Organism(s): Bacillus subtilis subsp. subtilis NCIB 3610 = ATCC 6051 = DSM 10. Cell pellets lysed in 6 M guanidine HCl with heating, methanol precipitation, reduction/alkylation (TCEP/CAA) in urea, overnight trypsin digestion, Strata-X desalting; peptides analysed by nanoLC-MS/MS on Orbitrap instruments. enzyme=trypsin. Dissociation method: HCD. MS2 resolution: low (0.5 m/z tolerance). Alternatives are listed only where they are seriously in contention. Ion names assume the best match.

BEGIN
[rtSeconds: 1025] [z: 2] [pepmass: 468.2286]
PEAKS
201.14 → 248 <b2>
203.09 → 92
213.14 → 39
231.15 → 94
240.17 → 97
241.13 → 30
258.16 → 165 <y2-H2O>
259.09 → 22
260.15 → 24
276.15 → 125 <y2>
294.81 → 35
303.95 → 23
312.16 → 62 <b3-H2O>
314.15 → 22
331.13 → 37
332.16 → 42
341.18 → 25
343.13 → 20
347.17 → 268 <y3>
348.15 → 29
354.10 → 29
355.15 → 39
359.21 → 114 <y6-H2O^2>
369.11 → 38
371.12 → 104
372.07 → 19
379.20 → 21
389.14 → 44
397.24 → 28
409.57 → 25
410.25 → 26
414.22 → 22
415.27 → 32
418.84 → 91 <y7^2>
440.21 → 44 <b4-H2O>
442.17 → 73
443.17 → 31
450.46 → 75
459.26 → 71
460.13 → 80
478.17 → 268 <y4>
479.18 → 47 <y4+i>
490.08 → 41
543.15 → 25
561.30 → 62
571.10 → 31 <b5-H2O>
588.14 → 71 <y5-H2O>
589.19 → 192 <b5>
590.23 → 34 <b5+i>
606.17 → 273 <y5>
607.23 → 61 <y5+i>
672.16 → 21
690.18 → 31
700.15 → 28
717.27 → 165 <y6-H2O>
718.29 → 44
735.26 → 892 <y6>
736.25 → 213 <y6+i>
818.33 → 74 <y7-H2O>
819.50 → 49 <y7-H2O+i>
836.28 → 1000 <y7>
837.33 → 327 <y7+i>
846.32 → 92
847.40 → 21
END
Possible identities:
1. VTEQMAEK [99%]
PTMs: none
Precursor error: -0.4 ppm
Bond coverage: 6 of 7
Order taken from the database: E7-K8